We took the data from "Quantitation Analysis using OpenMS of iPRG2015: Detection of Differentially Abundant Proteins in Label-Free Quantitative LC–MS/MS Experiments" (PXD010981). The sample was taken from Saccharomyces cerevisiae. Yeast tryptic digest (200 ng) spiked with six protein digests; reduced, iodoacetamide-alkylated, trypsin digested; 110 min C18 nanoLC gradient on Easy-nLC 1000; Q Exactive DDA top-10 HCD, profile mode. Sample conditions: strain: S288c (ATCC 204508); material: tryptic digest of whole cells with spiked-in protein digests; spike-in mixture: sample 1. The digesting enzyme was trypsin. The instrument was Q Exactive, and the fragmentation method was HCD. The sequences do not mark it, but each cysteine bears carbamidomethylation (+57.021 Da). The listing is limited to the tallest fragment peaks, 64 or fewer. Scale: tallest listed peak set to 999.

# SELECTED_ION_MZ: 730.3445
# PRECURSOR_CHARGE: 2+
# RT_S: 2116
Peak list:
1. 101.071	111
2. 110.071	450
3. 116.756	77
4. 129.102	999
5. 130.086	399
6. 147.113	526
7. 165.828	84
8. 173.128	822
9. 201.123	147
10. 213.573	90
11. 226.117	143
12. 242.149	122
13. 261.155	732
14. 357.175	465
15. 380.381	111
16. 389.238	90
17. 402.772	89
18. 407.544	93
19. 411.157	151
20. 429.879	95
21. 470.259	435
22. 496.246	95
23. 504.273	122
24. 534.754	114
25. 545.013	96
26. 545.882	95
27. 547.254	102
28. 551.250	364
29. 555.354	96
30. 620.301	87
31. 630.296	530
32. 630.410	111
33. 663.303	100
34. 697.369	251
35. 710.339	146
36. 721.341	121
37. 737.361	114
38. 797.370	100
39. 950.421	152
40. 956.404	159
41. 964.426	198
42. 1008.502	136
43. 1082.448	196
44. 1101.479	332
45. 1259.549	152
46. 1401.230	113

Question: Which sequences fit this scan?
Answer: TVGTHDVMDGSVNK
Confidence in the match: 99%

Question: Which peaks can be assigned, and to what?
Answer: {"110.071": "imm(H)", "129.102": "y(1)-H2O", "130.086": "y(1)-NH3", "147.113": "y(1)", "173.128": "a(2)", "201.123": "b(2)", "261.155": "y(2)", "411.157": "int GTHD", "496.246": "b(5)", "504.273": "y(5)", "551.250": "y(10)++", "630.296": "y(12)++", "710.339": "b(7)", "721.341": "precursor-H2O++", "956.404": "b(9)", "964.426": "y(9)", "1082.448": "b(11)-H2O", "1101.479": "y(10)", "1259.549": "y(12)"}

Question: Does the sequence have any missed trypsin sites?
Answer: It has none.

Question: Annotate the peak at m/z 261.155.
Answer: The annotation at m/z 261.155 is y(2), which stands for the last 2 residues (NK), charge 1+.

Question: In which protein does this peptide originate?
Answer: ATP-dependent RNA helicase HCA4 (HCA4, P20448), residues 245 to 258.